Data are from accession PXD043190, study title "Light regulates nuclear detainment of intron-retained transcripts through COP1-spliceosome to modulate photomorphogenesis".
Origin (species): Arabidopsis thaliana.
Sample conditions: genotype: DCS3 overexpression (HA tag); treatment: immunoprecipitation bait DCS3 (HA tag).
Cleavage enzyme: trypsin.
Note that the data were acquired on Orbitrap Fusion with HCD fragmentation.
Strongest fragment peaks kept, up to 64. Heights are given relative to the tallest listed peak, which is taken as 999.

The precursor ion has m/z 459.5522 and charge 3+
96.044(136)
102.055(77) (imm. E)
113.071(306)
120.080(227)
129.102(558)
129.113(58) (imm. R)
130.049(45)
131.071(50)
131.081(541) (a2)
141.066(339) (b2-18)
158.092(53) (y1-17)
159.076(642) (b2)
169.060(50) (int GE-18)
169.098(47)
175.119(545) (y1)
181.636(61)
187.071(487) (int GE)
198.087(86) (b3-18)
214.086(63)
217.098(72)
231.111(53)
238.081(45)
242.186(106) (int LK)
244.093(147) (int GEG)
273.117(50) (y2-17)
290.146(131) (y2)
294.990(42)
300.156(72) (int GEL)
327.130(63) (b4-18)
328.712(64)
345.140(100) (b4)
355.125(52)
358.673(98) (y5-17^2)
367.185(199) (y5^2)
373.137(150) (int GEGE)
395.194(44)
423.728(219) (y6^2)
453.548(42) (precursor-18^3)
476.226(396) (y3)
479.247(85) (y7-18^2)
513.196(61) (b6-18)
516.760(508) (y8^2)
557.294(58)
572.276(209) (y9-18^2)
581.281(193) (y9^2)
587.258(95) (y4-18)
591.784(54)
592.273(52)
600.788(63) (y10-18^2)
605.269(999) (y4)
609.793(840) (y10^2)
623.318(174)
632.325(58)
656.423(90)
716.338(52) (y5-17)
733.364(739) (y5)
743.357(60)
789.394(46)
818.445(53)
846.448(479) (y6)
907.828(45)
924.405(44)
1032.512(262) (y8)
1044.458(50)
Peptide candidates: {"GTGEGELKEWDR": "99%"}
Modifications: none; Matched intensity: 78%; Stretches of unproven order: G1-T2, G5-E6